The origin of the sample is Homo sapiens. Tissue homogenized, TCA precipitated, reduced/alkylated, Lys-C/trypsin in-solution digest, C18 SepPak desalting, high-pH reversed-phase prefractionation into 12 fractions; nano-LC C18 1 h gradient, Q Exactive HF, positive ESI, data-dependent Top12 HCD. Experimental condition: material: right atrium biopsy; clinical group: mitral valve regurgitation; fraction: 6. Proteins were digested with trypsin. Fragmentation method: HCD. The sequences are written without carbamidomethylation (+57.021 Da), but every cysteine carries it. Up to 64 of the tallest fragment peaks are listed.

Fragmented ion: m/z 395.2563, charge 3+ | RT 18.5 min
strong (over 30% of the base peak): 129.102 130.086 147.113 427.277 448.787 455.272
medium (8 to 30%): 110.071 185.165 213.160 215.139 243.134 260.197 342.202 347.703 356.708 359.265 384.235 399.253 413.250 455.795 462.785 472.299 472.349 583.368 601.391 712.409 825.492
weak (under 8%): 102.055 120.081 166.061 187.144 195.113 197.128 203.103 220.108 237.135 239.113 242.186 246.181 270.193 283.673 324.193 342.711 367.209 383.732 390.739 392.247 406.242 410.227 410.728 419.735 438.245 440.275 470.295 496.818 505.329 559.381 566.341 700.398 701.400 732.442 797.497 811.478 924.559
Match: RLNAKEIVLK
Assignment confidence: near certain
Mods: none | Calculated monoisotopic mass: 1182.7448 Da | Precursor error: +1.9 ppm | Matched intensity: 71% | Bond coverage: 8 of 9 | Organism: Homo sapiens | Neutral mass: 1182.747 Da | Order not shown by the fragments: R1-L2
Fragment ions: {"102.055": "E immonium", "129.102": "y1-H2O", "130.086": "y1-NH3", "147.113": "y1", "185.165": "internal-IV-CO", "213.160": "internal-IV", "215.139": "internal-EI-CO", "242.186": "y2-H2O", "243.134": "internal-EI", "260.197": "y2", "270.193": "b2", "283.673": "b5-NH3 2+", "324.193": "internal-EIV-H2O", "342.202": "internal-EIV", "347.703": "b6-H2O 2+", "356.708": "b6 2+", "359.265": "y3", "367.209": "b3-NH3", "384.235": "b3", "413.250": "b7 2+", "427.277": "a4", "438.245": "b4-NH3", "455.272": "b4", "462.785": "b8 2+", "470.295": "internal-KEIV", "472.349": "y4", "505.329": "y9-H2O 2+", "566.341": "b5-NH3", "583.368": "b5", "601.391": "y5", "712.409": "b6", "797.497": "a7", "825.492": "b7", "924.559": "b8"}